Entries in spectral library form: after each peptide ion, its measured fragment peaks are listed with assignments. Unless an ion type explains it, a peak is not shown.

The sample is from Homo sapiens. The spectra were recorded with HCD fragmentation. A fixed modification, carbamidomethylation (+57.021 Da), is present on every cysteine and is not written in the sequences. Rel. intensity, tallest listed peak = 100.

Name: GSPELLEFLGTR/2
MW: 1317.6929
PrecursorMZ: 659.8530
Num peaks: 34
117.066 3 a2
175.119 9 y1
199.108 33 internal-PE-CO
224.103 6 b3-H2O
227.103 80 internal-PE
243.134 5 internal-EL
276.166 6 y2
316.162 3 y3-NH3
333.188 29 y3
340.187 48 internal-PEL
343.161 3 a4
353.145 5 b4-H2O
371.156 10 b4
390.201 3 internal-LEF
429.247 3 y4-NH3
446.272 17 y4
453.270 9 internal-PELL
456.246 4 a5
466.230 8 b5-H2O
484.240 11 b5
578.821 9 y10-H2O++
579.318 10 b6-H2O
582.313 5 internal-PELLE
587.827 47 y10++
593.341 52 y5
597.325 3 b6
704.372 6 y6-H2O
722.383 87 y6
729.383 4 internal-PELLEF
835.466 100 y7
948.551 81 y8
1059.585 6 y9-H2O
1077.594 33 y9
1174.647 11 y10
ID confidence: 99%